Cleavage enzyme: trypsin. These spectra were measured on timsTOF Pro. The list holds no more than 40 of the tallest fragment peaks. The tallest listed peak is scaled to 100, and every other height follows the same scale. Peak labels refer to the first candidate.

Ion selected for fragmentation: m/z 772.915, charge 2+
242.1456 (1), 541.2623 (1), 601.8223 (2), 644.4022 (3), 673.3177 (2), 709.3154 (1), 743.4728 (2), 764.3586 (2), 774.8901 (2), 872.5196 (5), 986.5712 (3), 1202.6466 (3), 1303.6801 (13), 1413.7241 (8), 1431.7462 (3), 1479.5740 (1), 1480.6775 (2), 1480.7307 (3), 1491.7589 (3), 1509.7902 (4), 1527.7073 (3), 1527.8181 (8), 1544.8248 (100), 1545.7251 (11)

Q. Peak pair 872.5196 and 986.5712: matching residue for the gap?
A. Taking the difference yields 114.0516, in agreement with asparagine (N), residue mass 114.0429.

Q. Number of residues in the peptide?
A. Residue count: 13.

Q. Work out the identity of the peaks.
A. b2 242.1456 | b5-H2O 541.2623 | y10^2+ 601.8223 | y5 644.4022 | b6 673.3177 | y6 743.4728 | y7 872.5196 | y8 986.5712 | y10 1202.6466 | y11 1303.6801 | y12-H2O 1413.7241 | y12 1431.7462 | precursor 1544.8248

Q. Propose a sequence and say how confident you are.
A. LQTSENEVEVLKR, 99%